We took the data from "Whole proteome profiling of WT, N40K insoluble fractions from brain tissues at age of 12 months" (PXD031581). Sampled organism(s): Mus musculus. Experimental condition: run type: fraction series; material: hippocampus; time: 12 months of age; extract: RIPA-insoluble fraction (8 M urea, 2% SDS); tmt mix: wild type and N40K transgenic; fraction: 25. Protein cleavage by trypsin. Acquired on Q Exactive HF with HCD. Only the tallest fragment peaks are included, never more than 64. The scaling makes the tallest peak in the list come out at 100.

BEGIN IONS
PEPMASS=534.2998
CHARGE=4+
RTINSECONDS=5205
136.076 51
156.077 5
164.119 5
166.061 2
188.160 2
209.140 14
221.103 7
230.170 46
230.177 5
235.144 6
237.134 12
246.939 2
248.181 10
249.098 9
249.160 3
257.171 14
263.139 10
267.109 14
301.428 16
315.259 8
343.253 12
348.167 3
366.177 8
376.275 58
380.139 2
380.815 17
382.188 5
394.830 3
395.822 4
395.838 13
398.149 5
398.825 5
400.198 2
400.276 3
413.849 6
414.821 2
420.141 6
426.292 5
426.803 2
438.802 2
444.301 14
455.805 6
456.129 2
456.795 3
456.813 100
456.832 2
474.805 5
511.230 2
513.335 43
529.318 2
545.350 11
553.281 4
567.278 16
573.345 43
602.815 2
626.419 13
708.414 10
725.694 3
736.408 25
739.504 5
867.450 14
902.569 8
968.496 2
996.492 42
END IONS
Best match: [TMT6plex]-ITEYMEHVYLIHK[TMT6plex]
Confidence in the match: 0.99
Molecular formula: C94[13C]8H158N20[15N]2O25S | Precursor error: +0.1 ppm | Intensity explained: 67% | Backbone bonds with an ion: 12 of 12 | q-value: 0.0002 | Protein match: Oxysterol-binding protein-related protein 2 (Osbpl2, Q8BX94) | Residues: 107-119 | Protein's organism: Mus musculus | Precursor neutral mass: 2133.170 Da | Order not fixed by the main ion series: none
Assigned peaks: 136.076 immonium Y, 209.140 internal HV-CO, 230.170 cleaved tag, 235.144 internal VY-CO, 237.134 internal HV, 249.098 internal EH-H2O, 257.171 y2++, 263.139 internal VY, 267.109 internal EH, 315.259 a1, 343.253 b1, 348.167 internal EHV-H2O, 366.177 internal EHV, 376.275 y1, 380.139 internal MEH-H2O, 398.149 internal MEH, 400.198 internal HVY, 426.292 b2-H2O, 444.301 b2, 513.335 y2, 545.350 a3, 567.278 b7++, 573.345 b3, 626.419 y3, 708.414 a4, 736.408 b4, 739.504 y4, 867.450 b5, 902.569 y5, 968.496 a6, 996.492 b6